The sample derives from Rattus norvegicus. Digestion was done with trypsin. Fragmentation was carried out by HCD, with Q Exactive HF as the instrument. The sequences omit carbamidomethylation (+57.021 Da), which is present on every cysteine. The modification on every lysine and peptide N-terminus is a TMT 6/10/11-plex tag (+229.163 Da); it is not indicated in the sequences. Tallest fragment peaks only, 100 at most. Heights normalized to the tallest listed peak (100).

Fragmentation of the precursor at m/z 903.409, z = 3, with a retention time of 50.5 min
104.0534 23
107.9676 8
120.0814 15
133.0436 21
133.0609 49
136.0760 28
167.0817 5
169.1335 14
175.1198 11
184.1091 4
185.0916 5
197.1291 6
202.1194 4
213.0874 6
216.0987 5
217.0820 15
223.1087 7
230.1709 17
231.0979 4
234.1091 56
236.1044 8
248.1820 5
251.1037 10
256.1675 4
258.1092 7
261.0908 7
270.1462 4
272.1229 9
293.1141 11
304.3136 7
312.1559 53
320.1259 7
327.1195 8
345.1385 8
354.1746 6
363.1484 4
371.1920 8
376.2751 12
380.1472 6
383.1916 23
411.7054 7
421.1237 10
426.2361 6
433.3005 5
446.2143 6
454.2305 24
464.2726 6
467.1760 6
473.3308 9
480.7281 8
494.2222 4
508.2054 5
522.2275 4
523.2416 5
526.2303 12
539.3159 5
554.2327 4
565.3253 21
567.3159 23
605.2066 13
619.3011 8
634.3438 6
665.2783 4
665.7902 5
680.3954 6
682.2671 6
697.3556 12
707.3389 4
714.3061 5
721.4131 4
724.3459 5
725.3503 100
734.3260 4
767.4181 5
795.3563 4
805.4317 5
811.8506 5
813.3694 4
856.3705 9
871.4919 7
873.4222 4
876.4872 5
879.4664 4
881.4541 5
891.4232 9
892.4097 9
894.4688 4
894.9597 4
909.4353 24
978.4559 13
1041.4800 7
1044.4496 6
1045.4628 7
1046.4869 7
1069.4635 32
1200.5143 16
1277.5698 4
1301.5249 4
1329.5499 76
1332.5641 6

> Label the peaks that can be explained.
y1 +N = 133.0609; y2 +T = 234.1091; y3 +E = 363.1484; y7 = 813.3694; b2 +SF = 464.2726; b3 +T = 565.3253; b4 +C = 725.3503; b6 +PS = 909.4353; b7 +C = 1069.4635; b8 +M = 1200.5143; b9 +E = 1329.5499; y2-H2O = 216.0987; y2-NH3 = 217.0820; y3-H2O = 345.1385; y4-H2O = 508.2054; y6-H2O = 682.2671; y7-H2O = 795.3563; b4-H2O = 707.3389; b6-H2O = 891.4232; a4 = 697.3556; PS-H2O internal = 167.0817; PV-CO internal = 169.1335; PS internal = 185.0916; PV internal = 197.1291; ET-H2O internal = 213.0874; SY-CO internal = 223.1087; ET internal = 231.0979; SY internal = 251.1037; AAL internal = 256.1675; DAA internal = 258.1092; ME internal = 261.0908; YE internal = 293.1141; PVD internal = 312.1559; DAAL internal = 371.1920; SYE internal = 380.1472; PVDA internal = 383.1916; CME internal = 421.1237; PVDAA internal = 454.2305; SSYE internal = 467.1760; PVDAAL internal = 567.3159; PSCME internal = 605.2066; Imm-M = 104.0534; Imm-F = 120.0814; Imm-C(cam) = 133.0436; Imm-Y = 136.0760; cleaved tag = 230.1709

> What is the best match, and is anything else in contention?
{"SFTCPSCMEPVDAALLSSYETN": "very high, 99%"}

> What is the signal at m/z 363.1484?
What appears at m/z 363.1484 is y3, namely the last 3 residues (ETN), charge 1+.